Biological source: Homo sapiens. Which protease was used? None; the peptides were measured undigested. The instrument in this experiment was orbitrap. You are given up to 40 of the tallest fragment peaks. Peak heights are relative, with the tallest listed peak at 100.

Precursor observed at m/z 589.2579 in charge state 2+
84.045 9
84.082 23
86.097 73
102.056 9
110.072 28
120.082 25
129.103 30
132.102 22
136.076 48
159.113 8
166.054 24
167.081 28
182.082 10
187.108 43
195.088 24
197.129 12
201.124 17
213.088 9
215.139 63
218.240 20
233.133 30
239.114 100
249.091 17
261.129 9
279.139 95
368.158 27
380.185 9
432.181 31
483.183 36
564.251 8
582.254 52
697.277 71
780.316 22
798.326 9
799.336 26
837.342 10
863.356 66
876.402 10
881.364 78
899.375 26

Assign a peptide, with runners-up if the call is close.
THEDVDTTM[Oxidation]L
Confidence in the match: firm

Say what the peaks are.
84.045 is immonium E-H2O, 86.097 is immonium L/I, 102.056 is immonium E, 110.072 is immonium H, 132.102 is y1, 215.139 is y2-CH4SO, 239.114 is b2, 249.091 is internal TM[Oxidation], 261.129 is y2-H2O, 279.139 is y2, 368.158 is b3, 380.185 is y3, 483.183 is b4, 582.254 is b5, 697.277 is b6, 780.316 is b7-H2O, 798.326 is b7, 881.364 is b8-H2O, 899.375 is b8